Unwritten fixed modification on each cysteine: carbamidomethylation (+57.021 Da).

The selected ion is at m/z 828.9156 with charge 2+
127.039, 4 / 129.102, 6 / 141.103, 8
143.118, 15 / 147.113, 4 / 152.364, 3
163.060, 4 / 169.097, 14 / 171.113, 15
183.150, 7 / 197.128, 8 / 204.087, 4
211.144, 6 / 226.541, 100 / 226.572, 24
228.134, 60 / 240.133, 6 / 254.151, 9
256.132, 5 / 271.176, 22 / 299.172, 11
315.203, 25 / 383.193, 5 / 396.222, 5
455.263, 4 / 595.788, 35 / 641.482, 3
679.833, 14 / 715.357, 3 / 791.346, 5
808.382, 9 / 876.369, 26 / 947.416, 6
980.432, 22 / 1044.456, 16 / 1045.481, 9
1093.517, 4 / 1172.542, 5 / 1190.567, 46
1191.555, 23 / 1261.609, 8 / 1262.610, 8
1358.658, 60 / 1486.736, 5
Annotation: 147.11 -> y_1, 315.20 -> y_3, 808.38 -> y_7, 980.43 -> y_9, 1093.52 -> y_10, 1190.57 -> y_11, 595.79 -> y_11 2+, 1261.61 -> y_12, 1358.66 -> y_13, 679.83 -> y_13 2+, 715.36 -> y_14 2+, 171.11 -> b_2, 228.13 -> b_3, 299.17 -> b_4, 396.22 -> b_5, 129.10 -> y_1-H2O, 143.12 -> a_2, 271.18 -> a_4, 141.10 -> int. AP-CO, 169.10 -> int. AP, 183.15 -> int. PL-CO, 211.14 -> int. PL, 240.13 -> int. APA, 383.19 -> int. PLGD, 1262.61 -> y_12 iso1
First choice: AVGAPAPLGDQSYDPAK [secure]
Modifications: none
Precursor error: +0.7 ppm
Explained intensity: 62%
Cleavages seen: 10 of 16
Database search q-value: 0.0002

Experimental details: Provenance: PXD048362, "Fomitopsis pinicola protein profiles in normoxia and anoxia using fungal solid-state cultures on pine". Taxon: Fomitopsis pinicola. The sample was digested using trypsin. For these measurements the instrument was Orbitrap Exploris 480.